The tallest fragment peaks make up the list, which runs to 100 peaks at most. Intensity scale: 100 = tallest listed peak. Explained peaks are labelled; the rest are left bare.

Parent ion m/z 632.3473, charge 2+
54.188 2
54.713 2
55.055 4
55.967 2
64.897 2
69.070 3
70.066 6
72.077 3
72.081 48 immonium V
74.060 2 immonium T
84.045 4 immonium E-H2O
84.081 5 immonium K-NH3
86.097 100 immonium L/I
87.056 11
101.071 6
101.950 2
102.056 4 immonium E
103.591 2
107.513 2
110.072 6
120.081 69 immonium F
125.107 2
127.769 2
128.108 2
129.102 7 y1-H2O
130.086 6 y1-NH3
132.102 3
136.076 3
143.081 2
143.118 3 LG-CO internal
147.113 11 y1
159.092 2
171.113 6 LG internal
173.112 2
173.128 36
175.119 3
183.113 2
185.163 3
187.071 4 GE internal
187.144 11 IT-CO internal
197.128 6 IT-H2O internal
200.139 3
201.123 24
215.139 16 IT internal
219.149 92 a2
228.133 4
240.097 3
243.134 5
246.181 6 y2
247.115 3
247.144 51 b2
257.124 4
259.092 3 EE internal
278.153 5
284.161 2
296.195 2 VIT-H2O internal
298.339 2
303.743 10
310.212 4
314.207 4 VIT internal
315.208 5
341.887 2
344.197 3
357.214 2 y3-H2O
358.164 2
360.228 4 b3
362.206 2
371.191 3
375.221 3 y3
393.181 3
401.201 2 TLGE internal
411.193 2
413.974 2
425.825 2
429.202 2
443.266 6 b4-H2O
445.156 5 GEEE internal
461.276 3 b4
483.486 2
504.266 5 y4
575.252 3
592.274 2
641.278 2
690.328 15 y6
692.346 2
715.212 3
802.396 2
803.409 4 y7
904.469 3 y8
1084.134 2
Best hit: FVITLGEEEVK
Confidence in the match: high, 99%
Mods: none; Molecular formula: C58H94N12O19; Matched intensity: 69%; Bonds covered: 8 of 10; Residues the ladder does not order: F1-V2, G6-E7

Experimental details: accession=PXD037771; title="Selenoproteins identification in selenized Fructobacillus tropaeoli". In terms of species, the sample is from Fructobacillus tropaeoli. Conditions of this sample: strain: CRL 2034; material: cell-free extract; medium: MRSf; time: 24 h growth; extract: size-exclusion chromatography selenium peak fraction, trypsin digest. The digestion used trypsin. Setup: Q Exactive HF, HCD.